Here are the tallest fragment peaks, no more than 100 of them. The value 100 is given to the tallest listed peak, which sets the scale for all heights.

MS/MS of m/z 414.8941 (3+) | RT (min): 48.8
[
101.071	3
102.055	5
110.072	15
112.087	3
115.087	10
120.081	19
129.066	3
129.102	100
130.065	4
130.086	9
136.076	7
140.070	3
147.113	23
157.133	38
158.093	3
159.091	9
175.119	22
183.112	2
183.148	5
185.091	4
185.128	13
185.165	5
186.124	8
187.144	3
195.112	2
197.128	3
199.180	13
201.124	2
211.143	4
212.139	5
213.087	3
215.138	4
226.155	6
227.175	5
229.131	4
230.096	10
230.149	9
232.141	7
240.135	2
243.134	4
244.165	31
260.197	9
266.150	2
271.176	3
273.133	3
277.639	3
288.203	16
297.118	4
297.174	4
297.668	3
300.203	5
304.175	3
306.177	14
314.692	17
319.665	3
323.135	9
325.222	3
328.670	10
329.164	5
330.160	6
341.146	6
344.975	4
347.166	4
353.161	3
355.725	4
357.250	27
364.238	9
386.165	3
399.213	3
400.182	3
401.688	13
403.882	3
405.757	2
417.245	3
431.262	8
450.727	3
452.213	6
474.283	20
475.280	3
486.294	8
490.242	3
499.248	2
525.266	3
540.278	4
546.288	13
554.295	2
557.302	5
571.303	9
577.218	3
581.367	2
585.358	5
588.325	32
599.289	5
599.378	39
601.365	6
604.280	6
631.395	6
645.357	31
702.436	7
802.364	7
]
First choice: ILITPKDDN(deam)GR
Confidence: high, 90%
Alternatives: n/a
Molecular formula: C53H91N15O19 | Monoisotopic mass: 1241.6616 Da | Precursor mass error: -0.9 ppm | Intensity explained: 11% | Organism: Mus musculus | Observed mass: 1241.660 Da | Stretches of unproven order: none
Peak identities:
m/z 112.087: imm. R-NH3
m/z 158.093: y1-NH3
m/z 175.119: y1
m/z 199.180: a2
m/z 227.175: b2
m/z 232.141: y2
m/z 325.222: b6-NH3++
m/z 347.166: y3
m/z 353.161: y6++
m/z 401.688: y7++
m/z 452.213: y8++
m/z 577.218: y5
m/z 802.364: y7

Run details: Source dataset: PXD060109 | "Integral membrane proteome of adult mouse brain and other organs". The sample was taken from Mus musculus. The sample: genotype: wild type; material: intestine; extract: integral membrane fraction (carbonate-extracted); time: adult. The digest was prepared with trypsin.